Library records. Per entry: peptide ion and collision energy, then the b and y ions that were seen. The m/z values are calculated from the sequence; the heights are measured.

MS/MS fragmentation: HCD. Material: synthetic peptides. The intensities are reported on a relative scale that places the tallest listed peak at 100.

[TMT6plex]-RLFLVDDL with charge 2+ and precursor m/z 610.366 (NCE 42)
- pico m/z 487.305, int. 100 "b(6) 2+"
- pico m/z 544.819, int. 62 "b(7) 2+"
- pico m/z 380.258, int. 42 "b(4) 2+"
- pico m/z 759.508, int. 28 "b(4)"
- pico m/z 429.792, int. 23 "b(5) 2+"
- pico m/z 646.424, int. 21 "b(3)"
- pico m/z 132.102, int. 18 "y(1)"
- pico m/z 386.271, int. 16 "b(1)"
- pico m/z 247.129, int. 15 "y(2)"
- pico m/z 973.603, int. 7 "b(6)"
- pico m/z 499.355, int. 5 "b(2)"
- pico m/z 858.576, int. 5 "b(5)"
- pico m/z 1088.630, int. 5 "b(7)"
- pico m/z 362.156, int. 2 "y(3)"

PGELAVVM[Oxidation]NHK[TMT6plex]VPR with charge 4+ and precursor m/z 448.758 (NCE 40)
- pico m/z 284.124, int. 100 "b(3)"
- pico m/z 155.081, int. 68 "b(2)"
- pico m/z 490.304, int. 59 "y(6) 2+"
- pico m/z 272.172, int. 56 "y(2)"
- pico m/z 433.282, int. 54 "y(5) 2+"
- pico m/z 468.245, int. 49 "b(5)"
- pico m/z 175.119, int. 47 "y(1)"
- pico m/z 397.208, int. 47 "b(4)"
- pico m/z 364.753, int. 32 "y(4) 2+"
- pico m/z 371.240, int. 25 "y(3)"
- pico m/z 567.314, int. 16 "b(6)"
- pico m/z 613.355, int. 15 "y(8) 2+"
- pico m/z 563.821, int. 14 "y(7) 2+"
- pico m/z 728.498, int. 12 "y(4)"
- pico m/z 698.408, int. 11 "y(10) 2+"
- pico m/z 979.600, int. 10 "y(6)"
- pico m/z 662.890, int. 7 "y(9) 2+"
- pico m/z 865.557, int. 7 "y(5)"
- pico m/z 289.190, int. 6 "y(5) 3+"
- pico m/z 409.239, int. 4 "y(8) 3+"
- pico m/z 442.262, int. 4 "y(9) 3+"
- pico m/z 376.217, int. 2 "y(7) 3+"
- pico m/z 813.417, int. 2 "b(8)"
- pico m/z 754.950, int. 1 "y(11) 2+"

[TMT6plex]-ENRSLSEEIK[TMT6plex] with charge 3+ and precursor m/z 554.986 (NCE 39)
- pico m/z 376.276, int. 100 "y(1)"
- pico m/z 652.872, int. 94 "y(9) 2+"
- pico m/z 489.360, int. 50 "y(2)"
- pico m/z 618.402, int. 42 "y(3)"
- pico m/z 587.799, int. 33 "b(8) 2+"
- pico m/z 315.182, int. 28 "b(3) 2+"
- pico m/z 834.477, int. 25 "y(5)"
- pico m/z 523.277, int. 22 "b(7) 2+"
- pico m/z 747.445, int. 22 "y(4)"
- pico m/z 644.341, int. 19 "b(9) 2+"
- pico m/z 358.698, int. 17 "b(4) 2+"
- pico m/z 359.213, int. 11 "b(1)"
- pico m/z 415.240, int. 8 "b(5) 2+"
- pico m/z 458.756, int. 8 "b(6) 2+"
- pico m/z 473.256, int. 8 "b(2)"
- pico m/z 947.561, int. 8 "y(6)"
- pico m/z 1034.593, int. 8 "y(7)"
- pico m/z 1174.590, int. 8 "b(8)"

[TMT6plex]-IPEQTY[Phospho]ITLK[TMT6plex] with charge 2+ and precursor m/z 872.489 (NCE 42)
- pico m/z 343.254, int. 100 "b(1)"
- pico m/z 376.276, int. 77 "y(1)"
- pico m/z 590.407, int. 53 "y(3)"
- pico m/z 489.360, int. 36 "y(2)"
- pico m/z 703.492, int. 21 "y(4)"
- pico m/z 569.350, int. 12 "b(3)"
- pico m/z 697.408, int. 7 "b(4)"
- pico m/z 946.521, int. 6 "y(5)"
- pico m/z 1401.723, int. 6 "y(9)"
- pico m/z 798.456, int. 5 "b(5)"
- pico m/z 1047.569, int. 5 "y(6)"
- pico m/z 440.307, int. 4 "b(2)"
- pico m/z 1041.486, int. 2 "b(6)"
- pico m/z 1154.570, int. 1 "b(7)"

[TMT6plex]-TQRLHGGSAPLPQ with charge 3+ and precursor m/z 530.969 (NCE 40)
- pico m/z 244.129, int. 100 "y(2)"
- pico m/z 569.320, int. 61 "b(9) 2+"
- pico m/z 147.076, int. 37 "y(1)"
- pico m/z 533.801, int. 34 "b(8) 2+"
- pico m/z 617.846, int. 31 "b(10) 2+"
- pico m/z 674.388, int. 9 "b(11) 2+"
- pico m/z 490.285, int. 7 "b(7) 2+"
- pico m/z 1137.633, int. 4 "b(9)"
- pico m/z 433.264, int. 3 "b(5) 2+"
- pico m/z 461.775, int. 2 "b(6) 2+"
- pico m/z 615.378, int. 2 "b(3)"
- pico m/z 331.218, int. 1 "b(1)"
- pico m/z 728.462, int. 1 "b(4)"
- pico m/z 979.563, int. 1 "b(7)"
- pico m/z 1066.595, int. 1 "b(8)"

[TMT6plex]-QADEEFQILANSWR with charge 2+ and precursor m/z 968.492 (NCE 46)
- pico m/z 544.293, int. 100 "b(3)"
- pico m/z 802.378, int. 95 "b(5)"
- pico m/z 358.229, int. 90 "b(1)"
- pico m/z 175.119, int. 76 "y(1)"
- pico m/z 673.335, int. 51 "b(4)"
- pico m/z 429.266, int. 29 "b(2)"
- pico m/z 949.446, int. 27 "b(6)"
- pico m/z 1077.505, int. 20 "b(7)"
- pico m/z 361.198, int. 19 "y(2)"
- pico m/z 448.230, int. 13 "y(3)"
- pico m/z 633.310, int. 10 "y(5)"
- pico m/z 562.273, int. 7 "y(4)"
- pico m/z 746.394, int. 7 "y(6)"
- pico m/z 859.478, int. 4 "y(7)"
- pico m/z 1134.605, int. 4 "y(9)"
- pico m/z 1392.691, int. 3 "y(11)"
- pico m/z 987.537, int. 2 "y(8)"
- pico m/z 1190.589, int. 2 "b(8)"
- pico m/z 1263.648, int. 2 "y(10)"

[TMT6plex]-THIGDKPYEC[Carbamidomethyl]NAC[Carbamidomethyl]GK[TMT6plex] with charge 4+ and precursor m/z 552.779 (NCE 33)
- pico m/z 433.297, int. 100 "y(2)"
- pico m/z 593.328, int. 76 "y(3)"
- pico m/z 635.835, int. 45 "b(9) 2+"
- pico m/z 441.256, int. 42 "b(6) 2+"
- pico m/z 571.314, int. 25 "b(8) 2+"
- pico m/z 376.276, int. 23 "y(1)"
- pico m/z 772.872, int. 22 "b(11) 2+"
- pico m/z 808.390, int. 16 "b(12) 2+"
- pico m/z 297.168, int. 15 "y(3) 2+"
- pico m/z 715.850, int. 14 "b(10) 2+"
- pico m/z 664.365, int. 13 "y(4)"
- pico m/z 539.263, int. 9 "b(12) 3+"
- pico m/z 489.782, int. 6 "b(7) 2+"
- pico m/z 524.245, int. 4 "y(11) 3+"
- pico m/z 728.350, int. 4 "y(10) 2+"
- pico m/z 778.408, int. 4 "y(5)"
- pico m/z 217.152, int. 3 "y(2) 2+"
- pico m/z 881.504, int. 3 "b(6)"
- pico m/z 326.857, int. 2 "b(7) 3+"
- pico m/z 332.686, int. 2 "y(4) 2+"
- pico m/z 424.226, int. 2 "b(9) 3+"
- pico m/z 515.584, int. 2 "b(11) 3+"
- pico m/z 331.218, int. 1 "b(1)"

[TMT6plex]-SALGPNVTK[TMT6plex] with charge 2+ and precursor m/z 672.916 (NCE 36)
- pico m/z 844.509, int. 100 "y(6)"
- pico m/z 501.323, int. 76 "b(3)"
- pico m/z 388.239, int. 73 "b(2)"
- pico m/z 558.345, int. 54 "b(4)"
- pico m/z 787.488, int. 52 "y(5)"
- pico m/z 477.323, int. 45 "y(2)"
- pico m/z 376.276, int. 41 "y(1)"
- pico m/z 317.202, int. 34 "b(1)"
- pico m/z 957.593, int. 29 "y(7)"
- pico m/z 769.441, int. 22 "b(6)"
- pico m/z 969.557, int. 12 "b(8)"
- pico m/z 1028.630, int. 11 "y(8)"
- pico m/z 868.509, int. 10 "b(7)"
- pico m/z 576.392, int. 7 "y(3)"

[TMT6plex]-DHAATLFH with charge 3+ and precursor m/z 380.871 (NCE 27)
- pico m/z 156.077, int. 100 "y(1)"
- pico m/z 241.632, int. 96 "b(2) 2+"
- pico m/z 482.256, int. 76 "b(2)"
- pico m/z 277.150, int. 45 "b(3) 2+"
- pico m/z 303.145, int. 40 "y(2)"
- pico m/z 363.193, int. 34 "b(5) 2+"
- pico m/z 345.197, int. 29 "b(1)"
- pico m/z 312.669, int. 28 "b(4) 2+"
- pico m/z 517.277, int. 25 "y(4)"
- pico m/z 588.314, int. 19 "y(5)"
- pico m/z 416.229, int. 8 "y(3)"
- pico m/z 553.293, int. 8 "b(3)"
- pico m/z 659.351, int. 7 "y(6)"
- pico m/z 725.378, int. 7 "b(5)"
- pico m/z 419.735, int. 4 "b(6) 2+"
- pico m/z 624.330, int. 4 "b(4)"
- pico m/z 838.462, int. 4 "b(6)"

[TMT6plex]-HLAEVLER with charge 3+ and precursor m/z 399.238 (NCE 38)
- pico m/z 367.229, int. 100 "b(1)"
- pico m/z 175.119, int. 27 "y(1)"
- pico m/z 417.246, int. 21 "y(3)"
- pico m/z 480.313, int. 17 "b(2)"
- pico m/z 516.314, int. 16 "y(4)"
- pico m/z 645.357, int. 14 "y(5)"
- pico m/z 184.118, int. 9 "b(1) 2+"
- pico m/z 304.162, int. 9 "y(2)"
- pico m/z 551.350, int. 8 "b(3)"
- pico m/z 716.394, int. 8 "y(6)"
- pico m/z 680.393, int. 6 "b(4)"
- pico m/z 240.660, int. 5 "b(2) 2+"
- pico m/z 276.179, int. 3 "b(3) 2+"
- pico m/z 340.700, int. 2 "b(4) 2+"

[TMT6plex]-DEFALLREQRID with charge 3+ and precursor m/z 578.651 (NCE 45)
- pico m/z 474.240, int. 100 "b(2)"
- pico m/z 621.308, int. 89 "b(3)"
- pico m/z 692.345, int. 82 "b(4)"
- pico m/z 345.197, int. 41 "b(1)"
- pico m/z 666.361, int. 29 "b(9) 2+"
- pico m/z 531.289, int. 26 "y(4)"
- pico m/z 805.429, int. 24 "b(5)"
- pico m/z 660.331, int. 17 "y(5)"
- pico m/z 695.378, int. 13 "y(11) 2+"
- pico m/z 537.811, int. 9 "b(7) 2+"
- pico m/z 403.230, int. 8 "y(3)"
- pico m/z 630.857, int. 6 "y(10) 2+"
- pico m/z 134.045, int. 5 "y(1)"
- pico m/z 918.513, int. 5 "b(6)"
- pico m/z 247.129, int. 4 "y(2)"
- pico m/z 557.322, int. 3 "y(9) 2+"
- pico m/z 465.262, int. 2 "y(7) 2+"
- pico m/z 521.804, int. 2 "y(8) 2+"
- pico m/z 602.332, int. 2 "b(8) 2+"

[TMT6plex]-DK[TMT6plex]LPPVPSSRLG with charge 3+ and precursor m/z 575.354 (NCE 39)
- pico m/z 408.273, int. 100 "b(3) 2+"
- pico m/z 616.341, int. 92 "y(6)"
- pico m/z 351.731, int. 67 "b(2) 2+"
- pico m/z 456.800, int. 64 "b(4) 2+"
- pico m/z 909.515, int. 60 "y(9)"
- pico m/z 345.197, int. 57 "b(1)"
- pico m/z 554.860, int. 50 "b(6) 2+"
- pico m/z 812.462, int. 43 "y(8)"
- pico m/z 690.432, int. 21 "y(11) 2+"
- pico m/z 455.261, int. 16 "y(9) 2+"
- pico m/z 702.455, int. 15 "b(2)"
- pico m/z 505.326, int. 12 "b(5) 2+"
- pico m/z 715.410, int. 11 "y(7)"
- pico m/z 815.539, int. 11 "b(3)"
- pico m/z 308.674, int. 9 "y(6) 2+"
- pico m/z 519.289, int. 8 "y(5)"
- pico m/z 189.123, int. 6 "y(2)"
- pico m/z 1022.599, int. 6 "y(10)"
- pico m/z 646.903, int. 5 "b(8) 2+"
- pico m/z 432.257, int. 4 "y(4)"